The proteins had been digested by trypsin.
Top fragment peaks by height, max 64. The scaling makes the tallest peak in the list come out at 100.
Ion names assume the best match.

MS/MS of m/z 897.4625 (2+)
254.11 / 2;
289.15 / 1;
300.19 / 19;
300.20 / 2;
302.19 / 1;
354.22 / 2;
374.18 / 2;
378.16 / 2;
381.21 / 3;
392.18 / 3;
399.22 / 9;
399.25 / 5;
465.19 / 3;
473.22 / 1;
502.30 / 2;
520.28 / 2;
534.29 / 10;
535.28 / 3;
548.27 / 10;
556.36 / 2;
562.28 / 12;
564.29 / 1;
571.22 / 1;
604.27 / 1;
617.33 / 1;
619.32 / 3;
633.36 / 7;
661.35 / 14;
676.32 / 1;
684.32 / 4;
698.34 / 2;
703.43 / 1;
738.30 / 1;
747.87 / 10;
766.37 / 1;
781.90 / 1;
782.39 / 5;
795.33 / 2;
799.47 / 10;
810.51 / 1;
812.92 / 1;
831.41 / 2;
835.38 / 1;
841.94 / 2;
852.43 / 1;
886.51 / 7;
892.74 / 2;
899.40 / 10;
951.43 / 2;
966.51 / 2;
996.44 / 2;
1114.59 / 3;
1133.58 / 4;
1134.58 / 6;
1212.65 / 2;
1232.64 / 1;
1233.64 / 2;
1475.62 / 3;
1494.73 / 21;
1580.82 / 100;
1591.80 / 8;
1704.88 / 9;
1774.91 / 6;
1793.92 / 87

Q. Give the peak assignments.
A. 300.19: y3 +PIA, 399.25: y4 +V, 799.47: y7 +PFR, 886.51: y8 +S, 1133.58: y10 +SC[Carbamidomethyl], 1232.64: y11 +V, 399.22: b4, 562.28: b5 +Y, 661.35: b6 +V, 698.34: b12^2+, 1494.73: b13 +V, 747.87: b13^2+, 1591.80: b14 +P, 1704.88: b15 +I, 381.21: b4-18, 534.29: a5, 633.36: a6, 1793.92: p, 378.16: int DYV, 392.18: int LDY, 1233.64: y11 13C

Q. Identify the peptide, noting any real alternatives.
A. IGLDYVSC[Carbamidomethyl]SPFRVPIA - 99%

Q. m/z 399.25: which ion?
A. m/z 399.25 is labelled y4, which refers to the last 4 residues (VPIA), charge 1+.

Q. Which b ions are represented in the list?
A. b4, b5, b6, b12, b13, b14 and b15.

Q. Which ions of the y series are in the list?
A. y3, y4, y7, y8, y10 and y11.

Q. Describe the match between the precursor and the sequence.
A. The m/z calculates to 897.4664, so the error is -4.3 ppm.